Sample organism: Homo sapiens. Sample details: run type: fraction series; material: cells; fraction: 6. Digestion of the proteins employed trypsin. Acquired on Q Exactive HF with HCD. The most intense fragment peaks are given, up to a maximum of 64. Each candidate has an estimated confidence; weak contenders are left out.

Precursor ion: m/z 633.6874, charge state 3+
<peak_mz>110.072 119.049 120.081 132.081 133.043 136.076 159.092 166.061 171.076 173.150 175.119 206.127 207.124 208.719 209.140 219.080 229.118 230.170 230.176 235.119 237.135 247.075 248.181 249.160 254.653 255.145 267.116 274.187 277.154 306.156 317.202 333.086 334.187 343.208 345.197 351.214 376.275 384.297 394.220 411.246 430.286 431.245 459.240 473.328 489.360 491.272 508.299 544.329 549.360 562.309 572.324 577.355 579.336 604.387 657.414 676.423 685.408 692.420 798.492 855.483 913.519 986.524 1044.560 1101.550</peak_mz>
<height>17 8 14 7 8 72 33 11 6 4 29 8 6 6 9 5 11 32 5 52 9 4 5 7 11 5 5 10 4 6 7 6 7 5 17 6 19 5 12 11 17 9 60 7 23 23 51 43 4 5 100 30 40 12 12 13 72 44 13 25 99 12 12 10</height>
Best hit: [+229.1629]-DNLLLDMYLAPHVR, probability 99%
Theoretical neutral mass: 1898.0287 Da
Explained intensity: 79%
Bond coverage: 13 of 13
Protein match: COP9 signalosome complex subunit 1 (GPS1, Q13098)
Protein's organism: Homo sapiens
Residues the ladder does not order: none
Assignments: y_1 at 175.119, y_2 at 274.187, y_3 at 411.246, y_3^2+ at 206.127, y_4 at 508.299, y_4^2+ at 254.653, y_5 at 579.336, y_6 at 692.420, y_7 at 855.483, y_8 at 986.524, y_9 at 1101.550, b_1 at 345.197, b_2 at 459.240, b_3 at 572.324, b_4 at 685.408, b_5 at 798.492, b_6 at 913.519, b_7 at 1044.560, y_3-NH3 at 394.220, y_4-NH3 at 491.272, y_5-NH3 at 562.309, a_1 at 317.202, a_2 at 431.245, a_3 at 544.329, a_4 at 657.414, internal-PH-CO at 207.124, internal-HV-CO at 209.140, internal-DM-CO at 219.080, internal-LD at 229.118, internal-PH at 235.119, internal-HV at 237.135, internal-DM at 247.075, internal-YL-CO at 249.160, internal-YL at 277.154, internal-APH at 306.156, internal-PHV at 334.187, H immonium at 110.072, Y immonium at 136.076, tag ion at 230.170